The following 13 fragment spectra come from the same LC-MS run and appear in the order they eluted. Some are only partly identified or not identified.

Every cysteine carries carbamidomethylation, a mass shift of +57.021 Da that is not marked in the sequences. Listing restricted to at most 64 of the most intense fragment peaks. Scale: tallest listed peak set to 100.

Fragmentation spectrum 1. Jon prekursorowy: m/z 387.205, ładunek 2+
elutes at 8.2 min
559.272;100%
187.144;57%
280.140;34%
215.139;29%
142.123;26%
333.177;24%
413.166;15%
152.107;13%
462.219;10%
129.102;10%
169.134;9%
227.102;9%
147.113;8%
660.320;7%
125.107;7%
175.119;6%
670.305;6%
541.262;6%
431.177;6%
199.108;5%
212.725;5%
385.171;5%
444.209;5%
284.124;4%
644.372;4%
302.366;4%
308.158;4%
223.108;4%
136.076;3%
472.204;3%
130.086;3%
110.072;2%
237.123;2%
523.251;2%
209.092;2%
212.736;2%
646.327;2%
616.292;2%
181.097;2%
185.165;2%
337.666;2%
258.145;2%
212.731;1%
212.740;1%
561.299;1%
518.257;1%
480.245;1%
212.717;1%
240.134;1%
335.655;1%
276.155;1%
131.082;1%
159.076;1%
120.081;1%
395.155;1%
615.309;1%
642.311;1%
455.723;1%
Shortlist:
1. LTPEGEK [near certain]
Modified residues: none
Fragment matches:
559.272;100% [y5]
187.144;57% [a2]
280.140;34% [y5^2]
215.139;29% [b2]
142.123;26% [unknown]
333.177;24% [y3]
413.166;15% [internal PEGE]
152.107;13% [unknown]
462.219;10% [y4]
129.102;10% [y1-H2O]
169.134;9% [unknown]
227.102;9% [internal PE]
147.113;8% [y1]
660.320;7% [y6]
125.107;7% [unknown]
175.119;6% [unknown]
670.305;6% [unknown]
541.262;6% [y5-H2O]
431.177;6% [unknown]
199.108;5% [internal TP]
212.725;5% [unknown]
385.171;5% [internal TPEG]
444.209;5% [y4-H2O]
284.124;4% [internal PEG]
644.372;4% [unknown]
302.366;4% [unknown]
308.158;4% [unknown]
223.108;4% [unknown]
136.076;3% [unknown]
472.204;3% [unknown]
130.086;3% [y1-NH3]
110.072;2% [unknown]
237.123;2% [unknown]
523.251;2% [unknown]
209.092;2% [internal PE-H2O]
212.736;2% [unknown]
646.327;2% [unknown]
616.292;2% [unknown]
181.097;2% [internal TP-H2O]
185.165;2% [unknown]
337.666;2% [unknown]
258.145;2% [y2-H2O]
212.731;1% [unknown]
212.740;1% [unknown]
561.299;1% [unknown]
518.257;1% [unknown]
480.245;1% [b5-H2O]
212.717;1% [unknown]
240.134;1% [unknown]
335.655;1% [unknown]
276.155;1% [y2]
131.082;1% [unknown]
159.076;1% [unknown]
120.081;1% [unknown]
395.155;1% [unknown]
615.309;1% [unknown]
642.311;1% [y6-H2O]
455.723;1% [unknown]

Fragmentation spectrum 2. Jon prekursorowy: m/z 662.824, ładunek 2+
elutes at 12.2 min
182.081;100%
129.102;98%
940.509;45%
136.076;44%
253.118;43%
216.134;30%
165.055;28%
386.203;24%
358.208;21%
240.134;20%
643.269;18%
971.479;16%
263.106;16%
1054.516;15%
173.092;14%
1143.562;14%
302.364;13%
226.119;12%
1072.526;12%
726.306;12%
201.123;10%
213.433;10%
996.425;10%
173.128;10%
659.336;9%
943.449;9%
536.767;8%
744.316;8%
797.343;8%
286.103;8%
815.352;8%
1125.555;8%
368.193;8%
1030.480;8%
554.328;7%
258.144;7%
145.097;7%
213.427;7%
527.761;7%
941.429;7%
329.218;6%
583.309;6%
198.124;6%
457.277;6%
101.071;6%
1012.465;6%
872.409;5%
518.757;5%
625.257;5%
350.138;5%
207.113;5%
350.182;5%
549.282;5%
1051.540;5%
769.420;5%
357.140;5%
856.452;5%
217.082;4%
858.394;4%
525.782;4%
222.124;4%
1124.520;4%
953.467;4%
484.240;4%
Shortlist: not identified
Several fragments fit a peptide of similar m/z: EKQPAISDVPNK, charge 2, m/z 663.36; its peaks: b2 258.144, y3 358.208, b3 386.203, y4 457.277, y6 659.336, y9 940.509

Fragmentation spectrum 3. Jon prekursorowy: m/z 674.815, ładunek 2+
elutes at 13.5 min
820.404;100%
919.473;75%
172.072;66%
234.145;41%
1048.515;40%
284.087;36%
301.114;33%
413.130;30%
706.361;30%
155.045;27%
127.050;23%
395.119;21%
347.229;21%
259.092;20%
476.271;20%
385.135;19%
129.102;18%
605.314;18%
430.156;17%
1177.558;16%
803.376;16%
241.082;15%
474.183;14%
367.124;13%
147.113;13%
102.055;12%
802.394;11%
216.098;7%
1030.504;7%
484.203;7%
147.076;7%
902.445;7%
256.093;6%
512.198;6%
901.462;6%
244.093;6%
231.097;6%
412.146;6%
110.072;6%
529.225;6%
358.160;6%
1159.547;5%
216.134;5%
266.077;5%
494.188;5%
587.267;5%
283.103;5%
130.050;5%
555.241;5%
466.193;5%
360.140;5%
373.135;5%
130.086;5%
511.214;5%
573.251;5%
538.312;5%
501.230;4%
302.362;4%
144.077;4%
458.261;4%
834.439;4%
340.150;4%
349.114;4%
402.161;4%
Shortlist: not identified

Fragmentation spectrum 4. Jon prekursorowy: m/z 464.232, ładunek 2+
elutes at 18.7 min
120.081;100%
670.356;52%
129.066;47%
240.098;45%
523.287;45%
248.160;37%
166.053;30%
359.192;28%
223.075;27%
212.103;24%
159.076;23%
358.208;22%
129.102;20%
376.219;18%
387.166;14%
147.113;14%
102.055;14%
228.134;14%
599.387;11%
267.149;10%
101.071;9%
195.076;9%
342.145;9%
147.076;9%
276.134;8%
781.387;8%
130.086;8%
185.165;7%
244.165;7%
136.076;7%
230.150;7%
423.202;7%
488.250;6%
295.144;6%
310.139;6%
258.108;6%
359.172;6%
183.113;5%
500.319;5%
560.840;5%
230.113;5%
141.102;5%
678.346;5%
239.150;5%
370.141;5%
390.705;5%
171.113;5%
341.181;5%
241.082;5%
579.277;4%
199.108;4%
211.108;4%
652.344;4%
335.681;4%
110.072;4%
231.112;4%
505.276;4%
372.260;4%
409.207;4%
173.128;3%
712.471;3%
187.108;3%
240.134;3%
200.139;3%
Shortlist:
1. EQFFQTK [very likely]
Modified residues: none
Fragment matches:
120.081;100% [Imm-F]
670.356;52% [y5]
129.066;47% [unknown]
240.098;45% [b2-H2O]
523.287;45% [y4]
248.160;37% [y2]
166.053;30% [unknown]
359.192;28% [y3-NH3]
223.075;27% [unknown]
212.103;24% [unknown]
159.076;23% [unknown]
358.208;22% [y3-H2O]
129.102;20% [y1-H2O]
376.219;18% [y3]
387.166;14% [b3-H2O]
147.113;14% [y1]
102.055;14% [a1]
228.134;14% [unknown]
599.387;11% [unknown]
267.149;10% [internal FF-CO]
101.071;9% [Imm-Q]
195.076;9% [unknown]
342.145;9% [unknown]
147.076;9% [unknown]
276.134;8% [internal QF]
781.387;8% [y6-NH3]
130.086;8% [y1-NH3]
185.165;7% [unknown]
244.165;7% [unknown]
136.076;7% [unknown]
230.150;7% [y2-H2O]
423.202;7% [internal QFF]
488.250;6% [unknown]
295.144;6% [internal FF]
310.139;6% [unknown]
258.108;6% [b2]
359.172;6% [unknown]
183.113;5% [unknown]
500.319;5% [unknown]
560.840;5% [unknown]
230.113;5% [a2]
141.102;5% [unknown]
678.346;5% [unknown]
239.150;5% [unknown]
370.141;5% [unknown]
390.705;5% [y6-H2O^2]
171.113;5% [unknown]
341.181;5% [unknown]
241.082;5% [b2-NH3]
579.277;4% [unknown]
199.108;4% [unknown]
211.108;4% [unknown]
652.344;4% [y5-H2O]
335.681;4% [y5^2]
110.072;4% [unknown]
231.112;4% [unknown]
505.276;4% [y4-H2O]
372.260;4% [unknown]
409.207;4% [unknown]
173.128;3% [unknown]
712.471;3% [unknown]
187.108;3% [unknown]
240.134;3% [unknown]
200.139;3% [unknown]

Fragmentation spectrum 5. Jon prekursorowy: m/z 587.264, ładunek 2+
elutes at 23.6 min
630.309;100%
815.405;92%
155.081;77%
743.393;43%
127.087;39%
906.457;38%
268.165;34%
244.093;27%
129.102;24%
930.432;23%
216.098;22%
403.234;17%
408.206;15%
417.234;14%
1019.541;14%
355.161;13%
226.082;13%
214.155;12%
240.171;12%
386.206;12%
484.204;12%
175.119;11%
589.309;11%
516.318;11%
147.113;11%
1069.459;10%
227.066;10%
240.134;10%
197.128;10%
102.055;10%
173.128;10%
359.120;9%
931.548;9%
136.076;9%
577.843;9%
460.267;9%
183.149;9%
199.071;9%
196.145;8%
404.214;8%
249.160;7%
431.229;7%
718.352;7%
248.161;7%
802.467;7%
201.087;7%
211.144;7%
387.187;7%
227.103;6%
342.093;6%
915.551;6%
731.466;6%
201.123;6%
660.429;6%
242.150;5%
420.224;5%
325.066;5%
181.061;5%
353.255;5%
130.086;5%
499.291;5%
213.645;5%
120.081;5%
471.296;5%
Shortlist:
1. NEDPEEWVR [very likely]
Modified residues: none
Fragment matches:
630.309;100% [unknown]
815.405;92% [y6]
155.081;77% [unknown]
743.393;43% [unknown]
127.087;39% [unknown]
906.457;38% [unknown]
268.165;34% [unknown]
244.093;27% [b2]
129.102;24% [unknown]
930.432;23% [y7]
216.098;22% [a2]
403.234;17% [unknown]
408.206;15% [y6^2]
417.234;14% [unknown]
1019.541;14% [unknown]
355.161;13% [unknown]
226.082;13% [b2-H2O]
214.155;12% [unknown]
240.171;12% [unknown]
386.206;12% [unknown]
484.204;12% [unknown]
175.119;11% [y1]
589.309;11% [y4]
516.318;11% [unknown]
147.113;11% [unknown]
1069.459;10% [unknown]
227.066;10% [b2-NH3]
240.134;10% [unknown]
197.128;10% [unknown]
102.055;10% [Imm-E]
173.128;10% [unknown]
359.120;9% [b3]
931.548;9% [unknown]
136.076;9% [unknown]
577.843;9% [unknown]
460.267;9% [y3]
183.149;9% [unknown]
199.071;9% [unknown]
196.145;8% [unknown]
404.214;8% [unknown]
249.160;7% [unknown]
431.229;7% [unknown]
718.352;7% [y5]
248.161;7% [unknown]
802.467;7% [unknown]
201.087;7% [unknown]
211.144;7% [unknown]
387.187;7% [unknown]
227.103;6% [unknown]
342.093;6% [b3-NH3]
915.551;6% [unknown]
731.466;6% [unknown]
201.123;6% [unknown]
660.429;6% [unknown]
242.150;5% [unknown]
420.224;5% [unknown]
325.066;5% [unknown]
181.061;5% [unknown]
353.255;5% [unknown]
130.086;5% [unknown]
499.291;5% [unknown]
213.645;5% [unknown]
120.081;5% [unknown]
471.296;5% [unknown]
Likely co-fragmented peptide: GPLYLPEQEK, charge 2, m/z 587.31; its peaks: y1 147.113, b2 155.081, b3 268.165, y3 404.214, b4 431.229, y5 630.309, y6 743.393, y7 906.457, y8 1019.541

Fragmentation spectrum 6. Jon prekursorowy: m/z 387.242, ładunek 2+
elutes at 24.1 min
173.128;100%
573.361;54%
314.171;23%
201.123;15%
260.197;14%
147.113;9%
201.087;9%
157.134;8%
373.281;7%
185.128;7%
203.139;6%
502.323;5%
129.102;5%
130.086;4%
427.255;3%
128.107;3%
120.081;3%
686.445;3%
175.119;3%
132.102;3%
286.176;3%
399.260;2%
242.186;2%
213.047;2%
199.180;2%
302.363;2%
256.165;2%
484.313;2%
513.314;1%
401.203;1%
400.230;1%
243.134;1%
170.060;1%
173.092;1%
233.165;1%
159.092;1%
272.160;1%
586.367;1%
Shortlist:
1. SLAEIIK [very likely]
Modified residues: none
Fragment matches:
173.128;100% [a2]
573.361;54% [y5]
314.171;23% [internal LAE]
201.123;15% [b2]
260.197;14% [y2]
147.113;9% [y1]
201.087;9% [internal AE]
157.134;8% [internal LA-CO]
373.281;7% [y3]
185.128;7% [internal LA]
203.139;6% [unknown]
502.323;5% [y4]
129.102;5% [y1-H2O]
130.086;4% [y1-NH3]
427.255;3% [internal LAEI]
128.107;3% [unknown]
120.081;3% [unknown]
686.445;3% [y6]
175.119;3% [unknown]
132.102;3% [unknown]
286.176;3% [unknown]
399.260;2% [unknown]
242.186;2% [y2-H2O]
213.047;2% [unknown]
199.180;2% [unknown]
302.363;2% [unknown]
256.165;2% [unknown]
484.313;2% [y4-H2O]
513.314;1% [unknown]
401.203;1% [b4]
400.230;1% [unknown]
243.134;1% [internal EI]
170.060;1% [unknown]
173.092;1% [internal AE-CO]
233.165;1% [unknown]
159.092;1% [unknown]
272.160;1% [b3]
586.367;1% [unknown]

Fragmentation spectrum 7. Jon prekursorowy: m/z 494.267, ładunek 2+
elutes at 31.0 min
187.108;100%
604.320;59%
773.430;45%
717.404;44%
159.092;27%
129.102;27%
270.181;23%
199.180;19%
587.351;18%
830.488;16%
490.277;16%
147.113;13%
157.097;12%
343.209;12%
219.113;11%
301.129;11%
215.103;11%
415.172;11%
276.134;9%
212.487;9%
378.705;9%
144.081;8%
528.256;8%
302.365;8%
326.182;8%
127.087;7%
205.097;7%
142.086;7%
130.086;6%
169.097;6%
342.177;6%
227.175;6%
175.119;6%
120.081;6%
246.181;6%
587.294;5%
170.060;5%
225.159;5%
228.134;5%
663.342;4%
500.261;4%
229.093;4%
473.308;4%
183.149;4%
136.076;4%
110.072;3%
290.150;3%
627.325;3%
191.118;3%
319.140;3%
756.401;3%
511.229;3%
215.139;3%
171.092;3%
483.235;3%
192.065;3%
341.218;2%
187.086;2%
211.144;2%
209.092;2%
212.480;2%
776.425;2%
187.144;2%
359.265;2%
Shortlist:
1. DVWNNIVK [very likely]
Modified residues: none
Fragment matches:
187.108;100% [a2]
604.320;59% [unknown]
773.430;45% [y6]
717.404;44% [unknown]
159.092;27% [Imm-W]
129.102;27% [y1-H2O]
270.181;23% [unknown]
199.180;19% [unknown]
587.351;18% [y5]
830.488;16% [unknown]
490.277;16% [unknown]
147.113;13% [y1]
157.097;12% [unknown]
343.209;12% [unknown]
219.113;11% [unknown]
301.129;11% [unknown]
215.103;11% [b2]
415.172;11% [internal WNN]
276.134;9% [unknown]
212.487;9% [unknown]
378.705;9% [y6-NH3^2]
144.081;8% [unknown]
528.256;8% [internal WNNI]
302.365;8% [unknown]
326.182;8% [unknown]
127.087;7% [unknown]
205.097;7% [unknown]
142.086;7% [unknown]
130.086;6% [y1-NH3]
169.097;6% [unknown]
342.177;6% [internal NNI]
227.175;6% [unknown]
175.119;6% [unknown]
120.081;6% [unknown]
246.181;6% [y2]
587.294;5% [unknown]
170.060;5% [unknown]
225.159;5% [unknown]
228.134;5% [unknown]
663.342;4% [unknown]
500.261;4% [unknown]
229.093;4% [unknown]
473.308;4% [y4]
183.149;4% [unknown]
136.076;4% [unknown]
110.072;3% [unknown]
290.150;3% [unknown]
627.325;3% [unknown]
191.118;3% [unknown]
319.140;3% [unknown]
756.401;3% [y6-NH3]
511.229;3% [unknown]
215.139;3% [unknown]
171.092;3% [unknown]
483.235;3% [unknown]
192.065;3% [unknown]
341.218;2% [unknown]
187.086;2% [unknown]
211.144;2% [unknown]
209.092;2% [unknown]
212.480;2% [unknown]
776.425;2% [unknown]
187.144;2% [unknown]
359.265;2% [y3]

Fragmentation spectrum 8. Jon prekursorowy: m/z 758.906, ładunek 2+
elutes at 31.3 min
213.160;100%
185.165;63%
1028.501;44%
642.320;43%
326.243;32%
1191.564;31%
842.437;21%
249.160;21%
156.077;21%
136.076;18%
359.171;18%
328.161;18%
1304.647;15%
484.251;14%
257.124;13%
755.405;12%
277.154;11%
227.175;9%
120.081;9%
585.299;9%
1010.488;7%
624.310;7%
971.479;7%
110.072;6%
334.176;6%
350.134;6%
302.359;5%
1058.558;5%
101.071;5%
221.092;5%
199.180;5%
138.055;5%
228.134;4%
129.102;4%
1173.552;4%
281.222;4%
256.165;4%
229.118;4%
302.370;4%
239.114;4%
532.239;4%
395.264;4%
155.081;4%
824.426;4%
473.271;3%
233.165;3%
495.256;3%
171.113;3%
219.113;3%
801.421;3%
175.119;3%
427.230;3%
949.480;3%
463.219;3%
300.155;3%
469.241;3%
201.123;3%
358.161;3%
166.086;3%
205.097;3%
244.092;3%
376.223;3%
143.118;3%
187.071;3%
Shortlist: unidentified

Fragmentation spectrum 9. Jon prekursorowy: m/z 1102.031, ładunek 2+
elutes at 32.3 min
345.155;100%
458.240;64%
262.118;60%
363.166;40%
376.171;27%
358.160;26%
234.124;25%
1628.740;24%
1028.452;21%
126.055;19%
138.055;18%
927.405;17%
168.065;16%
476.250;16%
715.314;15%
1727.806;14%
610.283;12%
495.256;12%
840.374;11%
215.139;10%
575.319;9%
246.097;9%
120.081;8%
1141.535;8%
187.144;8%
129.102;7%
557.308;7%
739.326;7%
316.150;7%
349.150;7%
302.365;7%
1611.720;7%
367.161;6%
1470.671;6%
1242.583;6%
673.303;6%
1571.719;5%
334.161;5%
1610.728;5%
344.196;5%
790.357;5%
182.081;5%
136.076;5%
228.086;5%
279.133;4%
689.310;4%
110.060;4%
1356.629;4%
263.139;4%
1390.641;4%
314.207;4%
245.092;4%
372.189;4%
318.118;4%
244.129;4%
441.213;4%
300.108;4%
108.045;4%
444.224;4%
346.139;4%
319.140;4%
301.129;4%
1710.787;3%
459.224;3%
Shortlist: none found

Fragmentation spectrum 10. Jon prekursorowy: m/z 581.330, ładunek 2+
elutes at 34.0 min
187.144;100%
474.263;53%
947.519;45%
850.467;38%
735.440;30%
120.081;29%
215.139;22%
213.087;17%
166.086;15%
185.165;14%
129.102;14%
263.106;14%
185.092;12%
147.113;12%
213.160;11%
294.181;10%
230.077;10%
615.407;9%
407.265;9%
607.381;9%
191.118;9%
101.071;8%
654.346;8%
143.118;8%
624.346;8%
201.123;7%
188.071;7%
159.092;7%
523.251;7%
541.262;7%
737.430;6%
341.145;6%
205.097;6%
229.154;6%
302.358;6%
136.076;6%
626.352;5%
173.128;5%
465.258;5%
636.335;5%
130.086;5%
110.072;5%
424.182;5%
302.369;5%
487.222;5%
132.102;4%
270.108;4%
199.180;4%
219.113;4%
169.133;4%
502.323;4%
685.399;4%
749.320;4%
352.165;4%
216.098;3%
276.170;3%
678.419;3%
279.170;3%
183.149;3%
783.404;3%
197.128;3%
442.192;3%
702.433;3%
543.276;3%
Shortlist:
1. TLPDGATVLFK [near certain]
Modified residues: none
Fragment matches:
187.144;100% [a2]
474.263;53% [y9^2]
947.519;45% [y9]
850.467;38% [y8]
735.440;30% [y7]
120.081;29% [Imm-F]
215.139;22% [b2]
213.087;17% [internal PD]
166.086;15% [unknown]
185.165;14% [internal VL-CO]
129.102;14% [y1-H2O]
263.106;14% [unknown]
185.092;12% [internal PD-CO]
147.113;12% [y1]
213.160;11% [internal VL]
294.181;10% [y2]
230.077;10% [unknown]
615.407;9% [unknown]
407.265;9% [y3]
607.381;9% [y5]
191.118;9% [unknown]
101.071;8% [unknown]
654.346;8% [unknown]
143.118;8% [unknown]
624.346;8% [unknown]
201.123;7% [internal TV]
188.071;7% [unknown]
159.092;7% [unknown]
523.251;7% [unknown]
541.262;7% [internal PDGATV]
737.430;6% [unknown]
341.145;6% [internal PDGA]
205.097;6% [unknown]
229.154;6% [unknown]
302.358;6% [unknown]
136.076;6% [unknown]
626.352;5% [unknown]
173.128;5% [internal TV-CO]
465.258;5% [y9-H2O^2]
636.335;5% [unknown]
130.086;5% [y1-NH3]
110.072;5% [unknown]
424.182;5% [unknown]
302.369;5% [unknown]
487.222;5% [unknown]
132.102;4% [unknown]
270.108;4% [internal PDG]
199.180;4% [unknown]
219.113;4% [unknown]
169.133;4% [unknown]
502.323;4% [unknown]
685.399;4% [unknown]
749.320;4% [unknown]
352.165;4% [unknown]
216.098;3% [unknown]
276.170;3% [y2-H2O]
678.419;3% [y6]
279.170;3% [unknown]
183.149;3% [unknown]
783.404;3% [unknown]
197.128;3% [b2-H2O]
442.192;3% [internal PDGAT]
702.433;3% [unknown]
543.276;3% [unknown]

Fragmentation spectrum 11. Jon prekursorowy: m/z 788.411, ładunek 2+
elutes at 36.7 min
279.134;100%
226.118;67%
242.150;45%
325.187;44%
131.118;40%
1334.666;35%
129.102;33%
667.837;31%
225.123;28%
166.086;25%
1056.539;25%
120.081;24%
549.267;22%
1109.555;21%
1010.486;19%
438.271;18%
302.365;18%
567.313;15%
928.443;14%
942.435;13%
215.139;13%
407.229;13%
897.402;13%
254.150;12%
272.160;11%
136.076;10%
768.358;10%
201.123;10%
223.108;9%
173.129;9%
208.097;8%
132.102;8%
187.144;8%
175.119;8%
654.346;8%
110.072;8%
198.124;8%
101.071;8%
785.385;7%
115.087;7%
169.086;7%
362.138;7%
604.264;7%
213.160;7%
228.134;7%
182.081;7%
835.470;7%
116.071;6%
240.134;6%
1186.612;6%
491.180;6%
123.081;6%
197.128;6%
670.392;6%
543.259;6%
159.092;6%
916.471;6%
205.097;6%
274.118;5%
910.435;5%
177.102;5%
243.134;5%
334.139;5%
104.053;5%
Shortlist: no reliable match

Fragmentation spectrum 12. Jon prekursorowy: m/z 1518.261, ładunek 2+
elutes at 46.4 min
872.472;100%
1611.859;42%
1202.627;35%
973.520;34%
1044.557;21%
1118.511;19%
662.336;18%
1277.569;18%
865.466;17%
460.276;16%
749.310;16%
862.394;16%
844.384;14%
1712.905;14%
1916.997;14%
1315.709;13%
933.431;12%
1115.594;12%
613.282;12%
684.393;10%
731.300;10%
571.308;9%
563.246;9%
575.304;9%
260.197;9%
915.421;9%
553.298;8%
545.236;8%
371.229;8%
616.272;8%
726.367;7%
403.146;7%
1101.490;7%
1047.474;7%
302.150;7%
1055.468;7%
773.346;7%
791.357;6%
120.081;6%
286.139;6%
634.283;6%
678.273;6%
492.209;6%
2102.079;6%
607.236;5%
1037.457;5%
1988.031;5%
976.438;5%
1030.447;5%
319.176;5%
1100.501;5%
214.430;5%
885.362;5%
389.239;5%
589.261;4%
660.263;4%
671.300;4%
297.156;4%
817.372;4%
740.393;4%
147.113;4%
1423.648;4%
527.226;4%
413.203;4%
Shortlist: no peptide assigned

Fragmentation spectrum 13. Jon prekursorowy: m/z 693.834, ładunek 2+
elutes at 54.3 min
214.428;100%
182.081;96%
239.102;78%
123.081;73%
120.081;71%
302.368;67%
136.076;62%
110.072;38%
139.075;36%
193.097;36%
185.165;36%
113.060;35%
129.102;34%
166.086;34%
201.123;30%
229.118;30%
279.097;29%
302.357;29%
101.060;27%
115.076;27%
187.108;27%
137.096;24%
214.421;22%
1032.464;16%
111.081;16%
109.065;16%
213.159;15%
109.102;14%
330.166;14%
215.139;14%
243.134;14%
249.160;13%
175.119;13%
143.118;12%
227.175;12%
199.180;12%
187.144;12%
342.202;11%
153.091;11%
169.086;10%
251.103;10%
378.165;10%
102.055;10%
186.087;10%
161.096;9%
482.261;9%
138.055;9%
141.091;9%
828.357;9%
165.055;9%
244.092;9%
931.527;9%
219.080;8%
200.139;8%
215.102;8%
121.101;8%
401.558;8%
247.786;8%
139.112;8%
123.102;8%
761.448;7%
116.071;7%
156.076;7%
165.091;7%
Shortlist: no confident match

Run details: This sample is of Legionella pneumophila origin. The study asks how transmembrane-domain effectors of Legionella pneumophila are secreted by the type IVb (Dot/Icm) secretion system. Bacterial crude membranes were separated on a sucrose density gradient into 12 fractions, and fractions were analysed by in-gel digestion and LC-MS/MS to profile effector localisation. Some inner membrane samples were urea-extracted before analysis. The proteins underwent trypsin digestion. Instrument = Q Exactive; fragmentation = HCD.